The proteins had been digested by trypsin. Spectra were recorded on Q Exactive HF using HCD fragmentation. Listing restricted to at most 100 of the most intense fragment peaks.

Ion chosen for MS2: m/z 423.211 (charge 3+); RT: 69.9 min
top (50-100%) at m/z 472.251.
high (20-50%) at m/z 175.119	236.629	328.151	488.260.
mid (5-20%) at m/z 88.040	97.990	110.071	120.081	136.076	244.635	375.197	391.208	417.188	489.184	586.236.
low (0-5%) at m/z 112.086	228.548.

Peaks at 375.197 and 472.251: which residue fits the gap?
The match is proline (P): gap 97.054, residue mass 97.053.

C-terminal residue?
Arginine (R)

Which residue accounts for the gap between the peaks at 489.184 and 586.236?
The match is proline (P): gap 97.052, residue mass 97.053.

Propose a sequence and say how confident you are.
VHAT(ph)PPLPAER
ID confidence: very strong, 99%
Other possibilities: none close

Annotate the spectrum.
y1 175.119
y3 375.197
y4 472.251
y4^2 236.629
b4 489.184
b5 586.236
b4-H3PO4 391.208
b5-H3PO4 488.260
b5-H3PO4^2 244.635
imm. H 110.071
imm. R-NH3 112.086

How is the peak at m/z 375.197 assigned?
mz=375.197; ion=y3; description=the last 3 residues (AER), charge 1+

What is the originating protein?
ANK_REP_REGION domain-containing protein (CELE_T07C4.3, A0A8S4SL88), residues 318 to 328.